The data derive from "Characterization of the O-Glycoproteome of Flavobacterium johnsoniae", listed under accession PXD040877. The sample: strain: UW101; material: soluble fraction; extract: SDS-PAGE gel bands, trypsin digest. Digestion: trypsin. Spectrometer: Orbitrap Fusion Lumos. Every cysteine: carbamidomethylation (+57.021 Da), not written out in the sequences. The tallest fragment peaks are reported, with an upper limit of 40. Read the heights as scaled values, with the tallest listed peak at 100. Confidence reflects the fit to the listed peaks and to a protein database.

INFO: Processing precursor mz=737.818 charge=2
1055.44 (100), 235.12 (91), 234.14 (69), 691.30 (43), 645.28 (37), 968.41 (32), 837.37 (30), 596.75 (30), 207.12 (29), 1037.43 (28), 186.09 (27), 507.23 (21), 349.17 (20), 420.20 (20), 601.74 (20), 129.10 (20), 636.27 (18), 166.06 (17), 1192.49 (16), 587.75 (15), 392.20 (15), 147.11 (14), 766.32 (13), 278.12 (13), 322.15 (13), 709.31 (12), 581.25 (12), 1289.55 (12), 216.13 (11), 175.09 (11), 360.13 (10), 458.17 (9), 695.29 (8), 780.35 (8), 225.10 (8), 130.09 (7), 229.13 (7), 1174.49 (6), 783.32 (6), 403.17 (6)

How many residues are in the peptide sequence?
It has 14 residues.

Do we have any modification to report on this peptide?
Yes, list oxidation on W9.

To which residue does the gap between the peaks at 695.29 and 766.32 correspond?
Delta = 71.03; match: alanine (A) (residue mass 71.04).

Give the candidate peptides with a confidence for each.
ANPHSMGAW[Oxidation]SADSK
ID confidence: confident
Lower-ranked matches: none

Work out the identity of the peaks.
129.10 y1-H2O, 130.09 y1-NH3, 147.11 y1, 186.09 b2, 207.12 internal PH-CO, 216.13 y2-H2O, 225.10 internal HS, 234.14 y2, 235.12 internal PH, 322.15 internal PHS, 349.17 y3, 403.17 b4-NH3, 581.25 internal PHSMGA, 587.75 y11-H2O^2, 596.75 y11^2, 636.27 y12-H2O^2, 645.28 y12^2, 691.30 y6-H2O, 695.29 b7, 709.31 y6, 766.32 b8, 780.35 y7, 837.37 y8, 968.41 b9, 1037.43 b10-H2O, 1055.44 b10, 1174.49 y11-H2O, 1192.49 y11, 1289.55 y12

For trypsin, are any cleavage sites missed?
No.